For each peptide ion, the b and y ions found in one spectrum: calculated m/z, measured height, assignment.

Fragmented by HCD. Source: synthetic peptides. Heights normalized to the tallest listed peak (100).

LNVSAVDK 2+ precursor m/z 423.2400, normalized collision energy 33
[147.113,99] <y1>
[228.134,91] <b2>
[262.140,90] <y2>
[361.208,40] <y3>
[414.235,39] <b4>
[432.245,46] <y4>
[519.277,100] <y5>
[618.346,68] <y6>
[732.389,52] <y7>

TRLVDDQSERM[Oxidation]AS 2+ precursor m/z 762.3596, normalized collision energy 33
[258.156,15] <b2>
[324.122,3] <y3>
[371.240,5] <b3>
[470.309,12] <b4>
[480.223,10] <y4>
[585.336,93] <b5>
[600.802,30] <b10^2>
[674.320,6] <b11^2>
[700.362,100] <b6>
[709.838,9] <b12^2>
[824.357,32] <y7>
[828.421,8] <b7>
[915.453,5] <b8>
[939.384,36] <y8>
[1044.496,16] <b9>
[1054.411,8] <y9>
[1153.479,4] <y10>
[1266.563,9] <y11>

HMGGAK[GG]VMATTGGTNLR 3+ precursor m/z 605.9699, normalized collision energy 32
[175.119,13] <y1>
[269.107,37] <b2>
[348.666,15] <b6^2>
[359.696,5] <y7^2>
[383.150,5] <b4>
[398.200,16] <b7^2>
[402.246,5] <y3>
[454.187,22] <b5>
[463.720,3] <b8^2>
[499.239,5] <b9^2>
[560.315,25] <y5>
[600.287,8] <b11^2>
[617.337,90] <y6>
[696.325,36] <b6>
[718.384,86] <y7>
[795.393,37] <b7>
[819.432,100] <y8>
[890.469,92] <y9>
[926.434,8] <b8>
[997.471,7] <b9>
[1021.510,63] <y10>
[1098.518,4] <b10>
[1120.578,14] <y11>

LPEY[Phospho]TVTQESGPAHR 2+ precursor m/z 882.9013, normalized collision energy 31
[175.119,16] <y1>
[211.144,3] <b2>
[312.178,8] <y2>
[340.187,7] <b3>
[480.268,8] <y4>
[537.289,13] <y5>
[583.216,17] <b4>
[624.321,24] <y6>
[684.264,3] <b5>
[713.312,8] <y12^2>
[753.364,22] <y7>
[777.833,3] <y13^2>
[783.332,10] <b6>
[826.359,100] <y14^2>
[881.422,20] <y8>
[982.470,51] <y9>
[1081.538,18] <y10>
[1141.481,3] <b9>
[1182.586,20] <y11>
[1425.616,6] <y12>
[1554.658,6] <y13>

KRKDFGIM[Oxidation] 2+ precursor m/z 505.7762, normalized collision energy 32
[166.053,94] <y1>
[279.137,11] <y2>
[336.159,4] <y3>
[338.200,3] <b5^2>
[366.711,13] <b6^2>
[413.298,3] <b3>
[423.253,100] <b7^2>
[483.227,6] <y4>
[528.325,22] <b4>
[675.394,14] <b5>
[732.415,36] <b6>
[845.499,65] <b7>

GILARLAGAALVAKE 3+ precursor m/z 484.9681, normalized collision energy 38
[148.060,7] <y1>
[171.113,43] <b2>
[256.171,3] <b5^2>
[276.155,100] <y2>
[280.176,3] <y5^2>
[284.197,17] <b3>
[347.193,72] <y3>
[355.234,5] <b4>
[376.742,2] <b8^2>
[412.261,8] <b9^2>
[446.261,41] <y4>
[511.335,14] <b5>
[559.345,16] <y5>
[585.354,10] <y12^2>
[624.419,6] <b6>
[630.382,8] <y6>
[641.896,22] <y13^2>
[653.422,25] <b14^2>
[695.456,7] <b7>
[701.419,1] <y7>
[752.478,21] <b8>
[758.441,4] <y8>
[823.515,39] <b9>
[829.478,1] <y9>
[894.552,37] <b10>
[1007.636,44] <b11>

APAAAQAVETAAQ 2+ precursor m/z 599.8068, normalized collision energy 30
[147.076,100] <y1>
[169.097,3] <b2>
[218.114,41] <y2>
[240.134,5] <b3>
[289.151,4] <y3>
[311.171,6] <b4>
[382.208,4] <b5>
[390.198,3] <y4>
[510.267,13] <b6>
[519.241,1] <y5>
[581.304,16] <b7>
[680.373,15] <b8>
[809.415,11] <b9>
[817.405,2] <y8>
[910.463,7] <b10>
[981.500,7] <b11>
[1052.537,3] <b12>

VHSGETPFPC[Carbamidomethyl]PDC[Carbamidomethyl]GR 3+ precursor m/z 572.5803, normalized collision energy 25
[237.135,3] <b2>
[302.629,6] <y5^2>
[306.143,2] <b6^2>
[354.669,14] <b7^2>
[382.644,2] <y6^2>
[392.171,5] <y3>
[428.203,4] <b8^2>
[431.171,100] <y7^2>
[476.730,5] <b9^2>
[507.198,1] <y4>
[510.231,1] <b5>
[556.745,3] <b10^2>
[604.251,55] <y5>
[611.278,34] <b6>
[708.331,1] <b7>
[764.281,11] <y6>
[855.400,50] <b8>
[861.334,76] <y7>
[1112.483,1] <b10>

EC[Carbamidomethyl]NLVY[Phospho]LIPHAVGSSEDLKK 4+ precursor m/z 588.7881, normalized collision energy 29
[147.113,6] <y1>
[290.081,12] <b2>
[360.200,4] <y6^2>
[404.123,4] <b3>
[423.226,27] <y12^3>
[460.921,4] <y13^3>
[517.208,10] <b4>
[579.625,30] <y15^3>
[585.809,20] <y11^2>
[612.648,68] <y16^3>
[634.336,100] <y12^2>
[650.343,25] <y17^3>
[690.878,16] <y13^2>
[747.420,8] <y14^2>
[806.425,5] <y7>
[863.447,20] <y8>
[868.935,33] <y15^2>
[918.469,6] <y16^2>
[962.515,10] <y9>
[972.390,4] <b7>
[1033.552,13] <y10>
[1267.664,3] <y12>

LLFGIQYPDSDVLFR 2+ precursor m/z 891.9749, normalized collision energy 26
[175.119,4] <y1>
[227.175,21] <b2>
[322.187,4] <y2>
[374.244,4] <b3>
[431.265,29] <b4>
[435.271,4] <y3>
[474.743,3] <y8^2>
[534.340,6] <y4>
[544.349,12] <b5>
[556.275,1] <y9^2>
[620.304,2] <y10^2>
[649.367,2] <y5>
[672.408,10] <b6>
[705.357,3] <y12^2>
[736.399,8] <y6>
[778.891,13] <y13^2>
[835.471,11] <b7>
[851.426,3] <y7>
[948.479,100] <y8>
[1111.542,48] <y9>
[1239.600,42] <y10>
[1352.684,6] <y11>
[1409.706,14] <y12>
[1556.774,5] <y13>

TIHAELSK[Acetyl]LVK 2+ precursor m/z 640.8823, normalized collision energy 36
[147.113,24] <y1>
[215.139,4] <b2>
[246.181,18] <y2>
[352.198,41] <b3>
[359.265,10] <y3>
[423.235,10] <b4>
[461.753,1] <b8^2>
[529.371,8] <y4>
[533.816,100] <y9^2>
[552.278,11] <b5>
[590.358,1] <y10^2>
[616.403,14] <y5>
[665.362,10] <b6>
[729.487,14] <y6>
[752.394,5] <b7>
[858.529,37] <y7>
[922.499,7] <b8>
[929.567,67] <y8>
[1035.583,5] <b9>
[1066.625,20] <y9>

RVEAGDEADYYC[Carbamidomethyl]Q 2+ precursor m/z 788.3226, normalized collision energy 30
[147.076,50] <y1>
[256.177,3] <b2>
[307.107,100] <y2>
[379.177,3] <b7^2>
[385.219,8] <b3>
[414.696,4] <b8^2>
[456.257,3] <b4>
[470.170,15] <y3>
[472.209,5] <b9^2>
[513.278,3] <b5>
[553.741,3] <b10^2>
[628.305,20] <b6>
[757.348,15] <b7>
[828.385,15] <b8>
[943.412,78] <b9>
[1106.475,61] <b10>
[1269.538,66] <b11>
[1429.569,13] <b12>

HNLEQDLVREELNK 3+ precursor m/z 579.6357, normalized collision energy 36
[147.113,40] <y1>
[252.109,100] <b2>
[261.156,32] <y2>
[365.193,21] <b3>
[374.240,8] <y3>
[494.236,27] <b4>
[500.793,16] <y8^2>
[503.282,1] <y4>
[553.291,7] <b9^2>
[617.812,12] <b10^2>
[632.325,4] <y5>
[682.334,69] <b11^2>
[686.857,10] <y11^2>
[737.321,32] <b6>
[738.876,18] <b12^2>
[743.399,17] <y12^2>
[788.426,13] <y6>
[795.897,10] <b13^2>
[800.420,15] <y13^2>
[850.405,7] <b7>
[887.495,10] <y7>
[949.474,4] <b8>
[1000.579,8] <y8>
[1115.605,14] <y9>
[1243.664,13] <y10>
[1363.660,1] <b11>
[1372.707,8] <y11>

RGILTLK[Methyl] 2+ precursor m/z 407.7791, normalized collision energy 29
[161.128,100] <y1>
[271.176,3] <b5^2>
[274.213,17] <y2>
[327.214,6] <b3>
[375.260,9] <y3>
[440.298,17] <b4>
[488.344,7] <y4>
[541.346,51] <b5>
[601.428,4] <y5>
[654.430,40] <b6>
[658.450,18] <y6>